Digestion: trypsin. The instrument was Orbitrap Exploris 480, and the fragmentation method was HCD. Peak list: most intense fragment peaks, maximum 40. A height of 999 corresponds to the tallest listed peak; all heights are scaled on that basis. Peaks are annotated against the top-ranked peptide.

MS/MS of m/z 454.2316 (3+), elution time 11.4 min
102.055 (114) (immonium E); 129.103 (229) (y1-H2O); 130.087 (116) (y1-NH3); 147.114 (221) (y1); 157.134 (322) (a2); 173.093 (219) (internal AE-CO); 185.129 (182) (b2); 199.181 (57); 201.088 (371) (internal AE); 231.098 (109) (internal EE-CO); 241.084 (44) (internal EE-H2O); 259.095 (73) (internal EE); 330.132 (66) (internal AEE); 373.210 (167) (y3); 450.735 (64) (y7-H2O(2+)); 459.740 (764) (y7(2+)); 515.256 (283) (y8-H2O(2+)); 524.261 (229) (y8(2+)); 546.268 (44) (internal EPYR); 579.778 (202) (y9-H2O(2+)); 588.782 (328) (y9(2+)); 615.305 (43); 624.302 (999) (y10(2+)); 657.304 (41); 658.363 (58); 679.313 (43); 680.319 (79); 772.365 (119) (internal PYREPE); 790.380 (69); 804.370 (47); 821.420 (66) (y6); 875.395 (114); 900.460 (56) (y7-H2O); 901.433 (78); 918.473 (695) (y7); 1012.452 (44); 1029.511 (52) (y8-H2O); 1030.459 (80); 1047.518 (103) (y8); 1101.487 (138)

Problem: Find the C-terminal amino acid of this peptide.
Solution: Lysine, K.

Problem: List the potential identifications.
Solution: IAEEPYREPEK (99%)

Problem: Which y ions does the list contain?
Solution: y1, y3, y6, y7, y8, y9 and y10.

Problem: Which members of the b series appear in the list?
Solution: b2.